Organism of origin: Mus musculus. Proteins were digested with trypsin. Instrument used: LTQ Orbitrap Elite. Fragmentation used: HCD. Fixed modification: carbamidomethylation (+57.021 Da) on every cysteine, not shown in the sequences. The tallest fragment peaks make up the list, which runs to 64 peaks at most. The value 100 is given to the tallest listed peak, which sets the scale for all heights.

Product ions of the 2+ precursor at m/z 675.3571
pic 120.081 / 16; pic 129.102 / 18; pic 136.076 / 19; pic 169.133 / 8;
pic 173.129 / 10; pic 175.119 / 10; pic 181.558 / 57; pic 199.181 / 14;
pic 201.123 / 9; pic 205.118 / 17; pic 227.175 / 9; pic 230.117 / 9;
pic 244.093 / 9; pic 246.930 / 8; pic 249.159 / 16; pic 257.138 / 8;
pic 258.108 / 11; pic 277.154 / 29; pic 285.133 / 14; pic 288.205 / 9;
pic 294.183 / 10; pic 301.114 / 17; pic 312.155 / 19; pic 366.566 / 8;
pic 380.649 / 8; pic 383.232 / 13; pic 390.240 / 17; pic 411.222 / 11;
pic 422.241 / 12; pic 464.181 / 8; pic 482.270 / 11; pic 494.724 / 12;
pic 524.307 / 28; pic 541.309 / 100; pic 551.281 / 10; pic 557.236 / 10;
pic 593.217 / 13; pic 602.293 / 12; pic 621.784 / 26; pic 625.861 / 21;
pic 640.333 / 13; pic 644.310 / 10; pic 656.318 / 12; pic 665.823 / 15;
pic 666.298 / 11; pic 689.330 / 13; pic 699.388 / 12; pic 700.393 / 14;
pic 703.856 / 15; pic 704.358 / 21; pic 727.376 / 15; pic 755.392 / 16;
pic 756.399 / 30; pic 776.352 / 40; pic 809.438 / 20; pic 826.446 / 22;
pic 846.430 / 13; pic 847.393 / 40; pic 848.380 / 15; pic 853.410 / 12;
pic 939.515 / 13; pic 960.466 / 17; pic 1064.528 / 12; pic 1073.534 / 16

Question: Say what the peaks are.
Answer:
y1	175.119
y5	602.293
y6	689.330
y7	776.352
y8	847.393
y9	960.466
b2	277.154
b3	390.240
a2	249.159
immonium Y	136.076

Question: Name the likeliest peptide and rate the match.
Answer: {"YLLLASSPQDSR": "high, 99%"}

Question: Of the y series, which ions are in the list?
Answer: y1, y5, y6, y7, y8 and y9.

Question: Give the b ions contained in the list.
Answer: b2 and b3.

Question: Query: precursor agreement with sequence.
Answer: Calculated m/z 675.3566 implies an error of +0.7 ppm.

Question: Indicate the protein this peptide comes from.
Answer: TBC1 domain family member 17 (Tbc1d17, Q8BYH7), residues 170 to 181.